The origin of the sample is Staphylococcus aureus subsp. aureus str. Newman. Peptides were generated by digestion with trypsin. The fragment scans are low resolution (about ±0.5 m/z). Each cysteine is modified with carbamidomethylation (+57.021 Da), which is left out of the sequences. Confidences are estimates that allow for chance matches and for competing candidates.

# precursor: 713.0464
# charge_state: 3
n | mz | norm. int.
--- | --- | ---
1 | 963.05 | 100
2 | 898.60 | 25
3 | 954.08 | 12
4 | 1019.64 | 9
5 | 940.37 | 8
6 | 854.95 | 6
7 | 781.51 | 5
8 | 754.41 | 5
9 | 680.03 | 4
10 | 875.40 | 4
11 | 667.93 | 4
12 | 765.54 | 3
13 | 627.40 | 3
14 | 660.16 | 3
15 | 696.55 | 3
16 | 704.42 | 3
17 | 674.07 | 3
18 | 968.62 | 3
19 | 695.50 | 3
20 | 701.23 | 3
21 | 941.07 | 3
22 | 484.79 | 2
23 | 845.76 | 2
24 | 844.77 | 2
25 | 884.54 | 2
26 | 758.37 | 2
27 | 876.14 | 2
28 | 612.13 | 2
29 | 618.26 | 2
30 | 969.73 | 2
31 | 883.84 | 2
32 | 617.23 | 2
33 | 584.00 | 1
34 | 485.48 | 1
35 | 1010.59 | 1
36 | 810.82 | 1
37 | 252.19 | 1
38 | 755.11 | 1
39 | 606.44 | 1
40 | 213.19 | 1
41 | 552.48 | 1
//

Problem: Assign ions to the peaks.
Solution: 754.41 -> y6, 667.93 -> y11++, 781.51 -> y13++, 854.95 -> y14++, 898.60 -> y15++, 963.05 -> y16++, 1019.64 -> y17++, 954.08 -> y16-H2O++

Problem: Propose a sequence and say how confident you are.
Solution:
1. VLESFNITEDK(+8.01)VIEEVEK(+8.01) (firm)

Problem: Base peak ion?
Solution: m/z 963.05 represents y16++, namely the last 16 residues (ESFNITEDKVIEEVEK), charge 2+.